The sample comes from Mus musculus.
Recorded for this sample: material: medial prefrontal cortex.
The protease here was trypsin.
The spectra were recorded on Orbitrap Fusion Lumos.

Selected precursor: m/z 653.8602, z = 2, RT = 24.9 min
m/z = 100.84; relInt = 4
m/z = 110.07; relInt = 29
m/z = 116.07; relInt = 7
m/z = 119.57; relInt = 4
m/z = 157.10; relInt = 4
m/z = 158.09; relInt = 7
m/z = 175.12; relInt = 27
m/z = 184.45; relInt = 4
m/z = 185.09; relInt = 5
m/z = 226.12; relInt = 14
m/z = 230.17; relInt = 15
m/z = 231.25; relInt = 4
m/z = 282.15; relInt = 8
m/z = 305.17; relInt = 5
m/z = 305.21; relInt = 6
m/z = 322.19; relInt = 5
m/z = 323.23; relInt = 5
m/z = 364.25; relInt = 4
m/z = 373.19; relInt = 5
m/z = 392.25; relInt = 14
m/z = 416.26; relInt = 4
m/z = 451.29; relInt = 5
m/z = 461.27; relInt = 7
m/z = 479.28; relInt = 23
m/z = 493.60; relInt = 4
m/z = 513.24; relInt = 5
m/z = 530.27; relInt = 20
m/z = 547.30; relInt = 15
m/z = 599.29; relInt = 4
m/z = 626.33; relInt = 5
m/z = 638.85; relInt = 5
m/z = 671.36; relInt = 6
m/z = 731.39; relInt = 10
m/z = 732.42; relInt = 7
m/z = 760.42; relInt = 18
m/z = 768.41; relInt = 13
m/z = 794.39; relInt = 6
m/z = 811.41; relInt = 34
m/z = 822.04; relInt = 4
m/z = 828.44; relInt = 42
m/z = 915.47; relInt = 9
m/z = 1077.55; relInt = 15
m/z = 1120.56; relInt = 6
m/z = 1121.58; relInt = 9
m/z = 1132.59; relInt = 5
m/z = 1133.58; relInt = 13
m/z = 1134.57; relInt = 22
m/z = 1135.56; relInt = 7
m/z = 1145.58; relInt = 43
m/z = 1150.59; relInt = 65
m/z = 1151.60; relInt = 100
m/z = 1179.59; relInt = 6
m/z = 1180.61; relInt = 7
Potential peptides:
1) (tmtpro)-SSPPSPQFR: 99%
Chemical formula: C52[13C]7H92N14[15N]2O17 | Explained intensity: 37% | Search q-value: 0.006 | Protein: Arginyl-tRNA--protein transferase 1 (Ate1, Q9Z2A5) | Species: Mus musculus | Measured neutral mass: 1305.706 Da | Order not shown by the fragments: P4-S5, P6-Q7
Ions assigned: y1-NH3 (158.09), y1 (175.12), SPP internal (282.15), y2-NH3 (305.17), whole tag (305.21), y2 (322.19), a1 (364.25), b1 (392.25), a2 (451.29), b2-H2O (461.27), b2 (479.28), y4-NH3 (530.27), y4 (547.30), y6 (731.39), b5 (760.42), y7-NH3 (811.41), y7 (828.44), y8 (915.47), b8 (1132.59)